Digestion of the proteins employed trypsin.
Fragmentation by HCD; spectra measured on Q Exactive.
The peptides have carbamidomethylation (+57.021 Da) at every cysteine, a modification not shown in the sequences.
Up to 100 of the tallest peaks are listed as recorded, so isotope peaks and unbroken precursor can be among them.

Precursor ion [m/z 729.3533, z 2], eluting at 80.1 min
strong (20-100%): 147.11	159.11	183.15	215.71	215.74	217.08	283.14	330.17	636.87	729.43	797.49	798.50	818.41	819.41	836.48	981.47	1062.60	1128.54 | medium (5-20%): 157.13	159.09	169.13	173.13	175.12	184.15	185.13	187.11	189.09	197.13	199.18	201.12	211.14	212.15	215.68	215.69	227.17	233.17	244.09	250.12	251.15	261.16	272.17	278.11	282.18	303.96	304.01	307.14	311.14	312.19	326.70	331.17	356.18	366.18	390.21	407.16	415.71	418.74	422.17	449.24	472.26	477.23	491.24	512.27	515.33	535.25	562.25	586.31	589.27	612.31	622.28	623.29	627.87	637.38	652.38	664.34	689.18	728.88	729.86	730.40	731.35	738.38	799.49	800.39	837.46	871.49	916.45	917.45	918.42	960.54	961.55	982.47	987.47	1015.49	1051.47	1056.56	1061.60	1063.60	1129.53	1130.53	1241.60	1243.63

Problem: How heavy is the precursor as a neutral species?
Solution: 1456.692 Da = 2 × (m/z − 1.00728).

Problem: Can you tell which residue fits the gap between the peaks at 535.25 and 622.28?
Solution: A difference of 87.03 is observed; it matches serine (S), residue mass 87.03.

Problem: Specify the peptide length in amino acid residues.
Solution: Residues: 12.

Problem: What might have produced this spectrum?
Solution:
1. SELFYPVSLDCK, probability 99%

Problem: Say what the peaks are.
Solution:
y1 147.11
y2 307.14
y3 422.17
y4 535.25
y5 622.28
y7 818.41
y8 981.47
y8++ 491.24
y9 1128.54
b2 217.08
b3 330.17
b4 477.23
y7-H2O 800.39
y10-H2O++ 612.31
a2 189.09
a4 449.24
int. PVSLD 512.27
b3 13C 331.17
y5 13C 623.29
y7 13C 819.41
y8 13C 982.47
y9 13C 1129.53
y9 13C2 1130.53

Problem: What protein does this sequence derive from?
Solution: DNA-directed RNA polymerase II subunit GRINL1A (POLR2M, Q17QE3), residues 72 to 83.